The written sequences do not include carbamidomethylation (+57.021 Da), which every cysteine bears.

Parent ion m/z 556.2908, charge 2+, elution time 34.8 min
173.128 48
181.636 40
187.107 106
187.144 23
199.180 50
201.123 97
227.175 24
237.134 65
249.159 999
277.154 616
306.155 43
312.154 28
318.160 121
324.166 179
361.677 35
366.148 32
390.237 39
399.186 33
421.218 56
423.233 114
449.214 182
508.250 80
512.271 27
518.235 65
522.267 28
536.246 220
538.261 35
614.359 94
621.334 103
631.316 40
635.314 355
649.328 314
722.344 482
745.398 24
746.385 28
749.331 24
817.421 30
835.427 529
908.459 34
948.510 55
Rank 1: YLISPDVHPA [99%]
Modifications: none; Elemental formula: C52H78N12O15; Calculated monoisotopic mass: 1110.5710 Da; Error: -3.5 ppm; Backbone bonds with an ion: 8 of 9; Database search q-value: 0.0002; Protein: Vesicle-associated membrane protein-associated protein SCS2 (SCS2, P40075); Residues: 125-134; Precursor neutral mass: 1110.567 Da
What each peak is: a2 249.16 | b2 277.15 | y8 835.43 | y7 722.34 | y6 635.31 | PDVH internal 449.21 | y3 324.17 | y6^2+ 318.16 | y4 423.23 | y2 187.11 | IS internal 201.12 | VH internal 237.13 | y9 948.51 | LI-CO internal 199.18 | IS-CO internal 173.13 | y3-H2O 306.16 | b3 390.24 | y7^2+ 361.68 | y5 538.26 | SPDV internal 399.19 | y8-H2O 817.42 | PDV internal 312.15 | LI internal 227.18

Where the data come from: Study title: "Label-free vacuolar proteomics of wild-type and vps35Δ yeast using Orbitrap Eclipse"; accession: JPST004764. The analysed material came from Saccharomyces cerevisiae. Vacuole isolation from stationary-phase cells; digestion with the Preomics iST kit; label-free DDA on an Orbitrap Eclipse with FAIMS (-45/-65 V); Proteome Discoverer search against UniProt yeast, 1% FDR. Conditions of this sample: strain: BY4741; material: isolated vacuoles; genotype: vps35 deletion; time: stationary phase. The protease here was trypsin. These are HCD spectra acquired on Orbitrap Eclipse.